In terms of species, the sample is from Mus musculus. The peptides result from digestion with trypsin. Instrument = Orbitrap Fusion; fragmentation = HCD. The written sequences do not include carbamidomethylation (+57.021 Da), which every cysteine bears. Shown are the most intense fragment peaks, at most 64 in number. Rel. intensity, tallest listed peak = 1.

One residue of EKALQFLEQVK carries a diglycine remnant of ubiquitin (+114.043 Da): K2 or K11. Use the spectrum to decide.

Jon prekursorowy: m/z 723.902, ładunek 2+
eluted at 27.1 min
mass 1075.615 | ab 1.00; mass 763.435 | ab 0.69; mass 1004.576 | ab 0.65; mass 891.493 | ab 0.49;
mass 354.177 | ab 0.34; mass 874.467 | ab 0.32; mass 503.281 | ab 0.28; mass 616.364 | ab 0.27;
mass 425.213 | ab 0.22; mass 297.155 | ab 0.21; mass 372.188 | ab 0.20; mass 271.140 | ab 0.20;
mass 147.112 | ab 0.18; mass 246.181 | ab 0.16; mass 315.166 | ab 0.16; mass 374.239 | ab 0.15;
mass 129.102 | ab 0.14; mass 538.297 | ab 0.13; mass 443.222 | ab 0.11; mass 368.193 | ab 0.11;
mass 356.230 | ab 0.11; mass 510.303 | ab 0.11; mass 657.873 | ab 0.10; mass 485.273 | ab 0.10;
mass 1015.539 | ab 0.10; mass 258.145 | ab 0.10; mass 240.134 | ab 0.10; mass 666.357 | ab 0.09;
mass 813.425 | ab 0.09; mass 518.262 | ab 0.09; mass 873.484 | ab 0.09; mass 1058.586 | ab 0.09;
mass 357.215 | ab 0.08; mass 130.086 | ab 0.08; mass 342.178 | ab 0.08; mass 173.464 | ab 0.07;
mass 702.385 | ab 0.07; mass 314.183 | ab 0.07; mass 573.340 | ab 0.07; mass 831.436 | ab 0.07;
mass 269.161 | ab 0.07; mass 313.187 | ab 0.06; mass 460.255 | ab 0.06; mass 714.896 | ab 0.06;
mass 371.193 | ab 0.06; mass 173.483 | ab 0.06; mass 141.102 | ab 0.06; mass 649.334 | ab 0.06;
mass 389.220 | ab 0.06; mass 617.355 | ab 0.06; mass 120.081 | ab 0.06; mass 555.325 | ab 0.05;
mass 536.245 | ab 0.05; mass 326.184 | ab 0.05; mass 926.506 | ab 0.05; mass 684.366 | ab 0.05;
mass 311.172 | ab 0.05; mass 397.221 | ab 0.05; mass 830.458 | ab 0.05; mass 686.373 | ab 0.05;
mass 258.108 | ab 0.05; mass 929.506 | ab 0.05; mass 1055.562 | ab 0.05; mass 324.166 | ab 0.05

Putting the modification on K2 matches y6 at 763.435, y8 at 1004.576 and y9 at 1075.615; putting it on K11 does not. Localized to K2: EK[GG]ALQFLEQVK.

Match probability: 0.99
Peak assignments: y1 +K at 147.112, y2 +V at 246.181, y3 +Q at 374.239, y4 +E at 503.281, y5 +L at 616.364, y6 +F at 763.435, y7 +Q at 891.493, y8 +L at 1004.576, y9 +A at 1075.615, b2 +EK[GG] at 372.188, b3 +A at 443.222, b5 +LQ at 684.366, b6 +F at 831.436, y1-H2O at 129.102, y1-NH3 at 130.086, y3-H2O at 356.230, y3-NH3 at 357.215, y4-H2O at 485.273, y7-H2O at 873.484, y7-NH3 at 874.467, y9-NH3 at 1058.586, b2-H2O at 354.177, b3-H2O at 425.213, b4-H2O at 538.297, b5-H2O at 666.357, b6-H2O at 813.425, b7-H2O at 926.506, precursor-H2O++ at 714.896, int. EQ at 258.108, int. ALQ at 313.187, int. K[GG]A at 314.183, int. LEQ at 371.193, int. LQF at 389.220, int. ALQF at 460.255, int. QFLE at 518.262, int. K[GG]ALQ at 555.325, immonium F at 120.081